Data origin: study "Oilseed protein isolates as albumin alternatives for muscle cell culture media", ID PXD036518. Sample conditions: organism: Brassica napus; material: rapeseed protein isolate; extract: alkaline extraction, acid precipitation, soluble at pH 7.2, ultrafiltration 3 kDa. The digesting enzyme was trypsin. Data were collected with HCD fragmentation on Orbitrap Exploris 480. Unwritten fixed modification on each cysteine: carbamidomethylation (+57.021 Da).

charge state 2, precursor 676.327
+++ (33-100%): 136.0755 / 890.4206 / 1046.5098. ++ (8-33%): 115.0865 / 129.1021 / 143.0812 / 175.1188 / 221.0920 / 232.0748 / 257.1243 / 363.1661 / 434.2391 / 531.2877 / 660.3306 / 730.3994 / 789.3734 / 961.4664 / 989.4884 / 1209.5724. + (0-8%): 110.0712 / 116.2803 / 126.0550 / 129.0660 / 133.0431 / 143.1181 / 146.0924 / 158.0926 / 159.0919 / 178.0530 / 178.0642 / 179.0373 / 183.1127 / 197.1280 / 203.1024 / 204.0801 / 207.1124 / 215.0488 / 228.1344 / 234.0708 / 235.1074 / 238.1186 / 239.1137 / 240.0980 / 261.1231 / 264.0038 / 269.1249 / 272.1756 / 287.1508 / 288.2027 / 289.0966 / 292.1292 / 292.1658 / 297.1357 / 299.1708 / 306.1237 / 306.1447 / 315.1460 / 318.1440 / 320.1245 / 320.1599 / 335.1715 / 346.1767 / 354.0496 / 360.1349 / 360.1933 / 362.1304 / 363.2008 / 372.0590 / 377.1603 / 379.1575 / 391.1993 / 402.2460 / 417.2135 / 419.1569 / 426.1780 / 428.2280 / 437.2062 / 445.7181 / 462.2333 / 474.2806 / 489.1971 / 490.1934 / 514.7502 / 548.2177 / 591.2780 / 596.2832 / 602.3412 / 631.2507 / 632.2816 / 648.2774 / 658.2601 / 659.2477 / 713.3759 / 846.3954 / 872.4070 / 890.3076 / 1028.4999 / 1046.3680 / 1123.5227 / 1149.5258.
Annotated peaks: y1 +R = 175.1188, y3 +AK[Formyl] = 402.2460, y4 +E = 531.2877, y5 +E = 660.3306, y6 +E = 789.3734, y7 +T = 890.4206, y7^2+ = 445.7181, y8 +V = 989.4884, y9 +G = 1046.5098, y10 +Y = 1209.5724, b2 +AA = 143.0812, b3 +Y = 306.1447, b4 +G = 363.1661, b5 +V = 462.2333, y1-NH3 = 158.0926, y7-H2O = 872.4070, y9-H2O = 1028.4999, y9-H2O^2+ = 514.7502, y10-H2O^2+ = 596.2832, a2 = 115.0865, a4 = 335.1715, a5 = 434.2391, int. AY-CO = 207.1124, int. YG = 221.0920, int. AK[Formyl] = 228.1344, int. AY = 235.1074, int. AYG = 292.1292, int. YGV = 320.1599, int. AYGV = 391.1993, imm(Y) = 136.0755
Call: AAYGVTEEEAK[Formyl]R (high)
Mods: formylation on K11
Calculated mass: 1350.6416 Da
Intensity explained: 62%
Cleavages seen: 9 of 11
Observed mass: 1350.639 Da
Order taken from the database: A10-K11